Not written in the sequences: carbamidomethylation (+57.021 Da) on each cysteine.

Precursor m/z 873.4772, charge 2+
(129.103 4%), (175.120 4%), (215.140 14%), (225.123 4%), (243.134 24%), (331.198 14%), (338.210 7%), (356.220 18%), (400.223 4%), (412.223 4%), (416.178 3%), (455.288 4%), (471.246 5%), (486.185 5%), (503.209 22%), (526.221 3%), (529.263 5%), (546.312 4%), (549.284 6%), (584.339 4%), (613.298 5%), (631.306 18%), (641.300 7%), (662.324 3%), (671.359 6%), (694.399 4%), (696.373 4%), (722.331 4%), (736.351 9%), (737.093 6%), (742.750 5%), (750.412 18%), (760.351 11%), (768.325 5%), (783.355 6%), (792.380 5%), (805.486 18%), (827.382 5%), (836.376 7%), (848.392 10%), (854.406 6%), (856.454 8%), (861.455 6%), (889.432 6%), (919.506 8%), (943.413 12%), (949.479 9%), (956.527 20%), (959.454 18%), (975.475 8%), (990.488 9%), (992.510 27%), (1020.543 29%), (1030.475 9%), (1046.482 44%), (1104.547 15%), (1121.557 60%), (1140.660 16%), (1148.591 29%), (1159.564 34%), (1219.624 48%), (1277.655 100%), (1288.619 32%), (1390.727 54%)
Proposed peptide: ELLLGVENQGFSKPSK
How sure: 0.90
Modifications: none | Calculated mass: 1744.9359 Da | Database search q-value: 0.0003 | Source protein: RNA helicase (BN1205_051370, B6KQ13) | Protein positions: 134-149 | Taxon: Toxoplasma gondii | Observed mass: 1744.940 Da
Identified fragments:
(129.103 4%) y1-18, (175.120 4%) ?, (215.140 14%) a2, (225.123 4%) b2-18, (243.134 24%) b2, (331.198 14%) y3, (338.210 7%) b3-18, (356.220 18%) b3, (400.223 4%) ?, (412.223 4%) ?, (416.178 3%) ?, (455.288 4%) ?, (471.246 5%) ?, (486.185 5%) ?, (503.209 22%) ?, (526.221 3%) ?, (529.263 5%) ?, (546.312 4%) ?, (549.284 6%) ?, (584.339 4%) ?, (613.298 5%) ?, (631.306 18%) ?, (641.300 7%) ?, (662.324 3%) ?, (671.359 6%) ?, (694.399 4%) ?, (696.373 4%) ?, (722.331 4%) ?, (736.351 9%) ?, (737.093 6%) ?, (742.750 5%) ?, (750.412 18%) y7, (760.351 11%) ?, (768.325 5%) ?, (783.355 6%) ?, (792.380 5%) ?, (805.486 18%) ?, (827.382 5%) ?, (836.376 7%) ?, (848.392 10%) ?, (854.406 6%) ?, (856.454 8%) ?, (861.455 6%) y8-17, (889.432 6%) ?, (919.506 8%) ?, (943.413 12%) ?, (949.479 9%) ?, (956.527 20%) ?, (959.454 18%) ?, (975.475 8%) y9-17, (990.488 9%) ?, (992.510 27%) y9, (1020.543 29%) ?, (1030.475 9%) ?, (1046.482 44%) ?, (1104.547 15%) y10-17, (1121.557 60%) y10, (1140.660 16%) ?, (1148.591 29%) ?, (1159.564 34%) ?, (1219.624 48%) ?, (1277.655 100%) y12, (1288.619 32%) ?, (1390.727 54%) y13
Probably co-isolated: ELLVELSAQEKPGESN/2 at m/z 871.94, with b4 455.288, y5 503.209, y6 631.306, y7 760.351, y10 1046.482, y11 1159.564

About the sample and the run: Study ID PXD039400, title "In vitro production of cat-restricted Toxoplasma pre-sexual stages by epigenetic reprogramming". Species listed for the study: Homo sapiens and Toxoplasma gondii RH. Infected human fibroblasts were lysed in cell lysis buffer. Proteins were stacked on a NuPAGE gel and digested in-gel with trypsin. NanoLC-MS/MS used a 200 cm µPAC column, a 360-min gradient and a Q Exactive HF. Sample details: strain: RH AP2XII-1 mAID / AP2XI-2 mAID; material: infected human foreskin fibroblast cells; genotype: AP2XII-1 and AP2XI-2 conditional double knockdown (auxin-inducible degron); treatment: indole-3-acetic acid (AP2 depletion); time: 48 h; medium: DMEM with 10% fetal bovine serum. The digesting enzyme was trypsin. Instrument: Q Exactive HF.